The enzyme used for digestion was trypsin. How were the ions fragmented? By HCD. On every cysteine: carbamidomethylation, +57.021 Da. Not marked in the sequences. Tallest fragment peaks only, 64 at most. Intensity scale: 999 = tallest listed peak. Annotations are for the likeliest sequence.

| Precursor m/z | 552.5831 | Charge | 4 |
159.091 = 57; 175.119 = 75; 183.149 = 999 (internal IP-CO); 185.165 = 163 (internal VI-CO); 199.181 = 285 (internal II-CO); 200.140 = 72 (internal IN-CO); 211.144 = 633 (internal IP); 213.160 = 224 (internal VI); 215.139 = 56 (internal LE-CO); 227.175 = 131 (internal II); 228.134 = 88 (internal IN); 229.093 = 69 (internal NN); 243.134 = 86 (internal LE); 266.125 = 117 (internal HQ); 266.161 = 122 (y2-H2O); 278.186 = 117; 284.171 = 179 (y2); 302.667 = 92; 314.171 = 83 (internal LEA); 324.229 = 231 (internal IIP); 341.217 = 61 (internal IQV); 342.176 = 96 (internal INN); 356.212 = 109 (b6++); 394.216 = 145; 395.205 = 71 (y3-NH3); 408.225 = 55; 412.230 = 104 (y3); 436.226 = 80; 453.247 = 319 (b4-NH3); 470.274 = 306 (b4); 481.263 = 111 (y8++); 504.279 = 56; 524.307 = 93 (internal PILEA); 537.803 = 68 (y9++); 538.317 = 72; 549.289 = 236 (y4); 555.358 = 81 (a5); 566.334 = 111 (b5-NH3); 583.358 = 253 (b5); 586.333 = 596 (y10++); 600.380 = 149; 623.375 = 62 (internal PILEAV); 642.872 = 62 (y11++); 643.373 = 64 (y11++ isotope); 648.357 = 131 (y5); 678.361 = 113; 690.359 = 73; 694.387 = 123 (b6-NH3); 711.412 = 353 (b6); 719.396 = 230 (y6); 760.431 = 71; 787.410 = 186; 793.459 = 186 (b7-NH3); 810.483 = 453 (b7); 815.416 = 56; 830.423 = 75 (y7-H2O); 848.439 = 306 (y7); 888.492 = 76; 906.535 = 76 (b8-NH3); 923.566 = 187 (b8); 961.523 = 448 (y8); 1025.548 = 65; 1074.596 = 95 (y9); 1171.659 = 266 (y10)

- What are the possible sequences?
  KINNIQVIIPILEAVHQHK, firm

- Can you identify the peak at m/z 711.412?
  m/z 711.412 is labelled b6, which refers to the first 6 residues (KINNIQ), charge 1+.